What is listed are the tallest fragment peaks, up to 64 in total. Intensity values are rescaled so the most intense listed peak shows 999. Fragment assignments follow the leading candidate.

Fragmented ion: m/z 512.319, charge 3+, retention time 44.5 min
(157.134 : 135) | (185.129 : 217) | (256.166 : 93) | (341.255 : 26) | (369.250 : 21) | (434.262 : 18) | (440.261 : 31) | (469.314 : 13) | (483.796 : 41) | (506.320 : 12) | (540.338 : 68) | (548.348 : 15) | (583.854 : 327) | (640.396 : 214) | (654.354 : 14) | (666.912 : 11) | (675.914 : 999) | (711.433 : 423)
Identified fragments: 440.261 (y4), 434.262 (y8++), 483.796 (y9++ +V), 540.338 (y10++ +L), 583.854 (y11++ +S), 640.396 (y12++ +L), 675.914 (y13++ +A), 711.433 (y14++ +A), 185.129 (b2 +IA), 256.166 (b3 +A), 369.250 (b4 +L), 469.314 (b9++), 548.348 (b11++ +AS), 666.912 (y13-H2O++), 157.134 (a2), 341.255 (a4), 506.320 (p-H2O+++)
Candidates, best first:
* IAALSLVLRASPAPR	99%
Molecular formula: C69H123N21O18
Theoretical neutral mass: 1533.9355 Da
Observed mass: 1533.935 Da
Order not shown by the fragments: L8-R9, A10-S11, P12-R15

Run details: Sample details: run type: standard. The experiment used HCD for fragmentation. Origin: chemical peptide synthesis.